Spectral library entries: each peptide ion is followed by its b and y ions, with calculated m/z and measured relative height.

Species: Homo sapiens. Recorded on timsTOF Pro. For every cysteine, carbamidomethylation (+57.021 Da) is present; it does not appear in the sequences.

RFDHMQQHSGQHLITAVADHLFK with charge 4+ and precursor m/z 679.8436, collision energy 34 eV
[272.6657,63] (y4²⁺); [294.1812,54] (y2); [419.2037,31] (b3); [501.2744,27] (y9²⁺); [544.3242,60] (y4);
[556.2626,61] (b4); [584.2593,73] (b9²⁺); [612.7700,57] (b10²⁺); [659.3511,25] (y5); [676.7993,49] (b11²⁺);
[687.3032,39] (b5); [730.3882,62] (y6); [745.3287,86] (b12²⁺); [801.8708,66] (b13²⁺); [829.4567,26] (y7);
[887.4734,54] (y16²⁺); [900.4938,100] (y8); [943.4203,39] (b7); [944.4552,46] (b16²⁺); [951.5027,64] (y17²⁺);
[1001.5414,12] (y9); [1087.0215,67] (b19²⁺); [1114.6255,29] (y10); [1167.5112,9] (b9)

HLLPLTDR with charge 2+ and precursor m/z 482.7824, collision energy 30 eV
[251.1503,42] (b2); [364.2343,24] (b3); [391.1936,24] (y3); [601.3304,100] (y5); [714.4145,75] (y6);
[827.4985,17] (y7)

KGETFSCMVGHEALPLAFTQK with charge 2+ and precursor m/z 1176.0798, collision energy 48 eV
[376.2191,100] (y3); [416.2140,71] (b4); [523.2875,82] (y4); [594.3246,34] (y5); [804.4614,37] (y7);
[917.5455,81] (y8); [941.3856,36] (b8); [988.5826,37] (y9); [1040.4540,50] (b9); [1117.6252,98] (y10);
[1234.5343,27] (b11); [1541.8145,50] (y14); [1547.6981,40] (b14)

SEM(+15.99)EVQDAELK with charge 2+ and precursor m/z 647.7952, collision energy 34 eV
[460.2766,77] (y4); [575.3035,70] (y5); [703.3621,67] (y6); [720.2869,59] (b6); [802.4305,82] (y7);
[931.4731,100] (y8); [1078.5085,88] (y9)

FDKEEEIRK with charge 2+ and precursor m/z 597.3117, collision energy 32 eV
[416.2980,51] (y3); [545.3406,79] (y4); [674.3832,100] (y5); [778.3254,31] (b6); [803.4258,33] (y6);
[931.5207,29] (y7); [1046.5476,41] (y8); [1047.5105,39] (b8)

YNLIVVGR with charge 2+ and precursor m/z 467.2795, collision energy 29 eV
[278.1135,49] (b2); [331.2088,100] (y3); [391.1976,60] (b3); [430.2773,74] (y4); [504.2816,53] (b4);
[543.3613,83] (y5); [656.4454,40] (y6); [770.4883,52] (y7)

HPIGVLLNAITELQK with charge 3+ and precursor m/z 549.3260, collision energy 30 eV
[275.1714,70] (y2); [405.2245,36] (b4); [504.2929,40] (b5); [517.2980,38] (y4); [617.3770,100] (b6);
[618.3457,36] (y5); [730.4610,49] (b7); [731.4298,82] (y6); [802.4669,22] (y7); [844.5040,5] (b8);
[916.5098,23] (y8)

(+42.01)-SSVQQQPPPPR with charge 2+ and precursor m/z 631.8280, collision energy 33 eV
[272.1717,26] (y2); [316.1503,20] (b3); [369.2245,9] (y3); [444.2089,45] (b4); [466.2773,26] (y4);
[563.3300,100] (y5); [572.2675,30] (b5); [691.3886,34] (y6); [700.3260,16] (b6); [797.3788,25] (b7);
[819.4471,19] (y7); [894.4316,28] (b8); [947.5057,29] (y8); [991.4843,19] (b9)

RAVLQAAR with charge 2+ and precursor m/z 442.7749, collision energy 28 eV
[440.2980,76] (b4); [445.2518,31] (y4); [558.3358,53] (y5); [568.3566,93] (b5); [639.3937,70] (b6);
[657.4042,37] (y6); [710.4308,35] (b7); [728.4413,100] (y7)

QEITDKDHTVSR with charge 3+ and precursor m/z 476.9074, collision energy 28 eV
[357.6801,78] (y6²⁺); [361.2194,41] (y3); [421.7276,53] (y7²⁺); [462.2671,100] (y4); [472.2402,36] (b4);
[529.7649,67] (y9²⁺); [586.3069,55] (y10²⁺); [599.3260,44] (y5); [714.3529,10] (y6); [842.4479,25] (y7);
[1058.5225,27] (y9)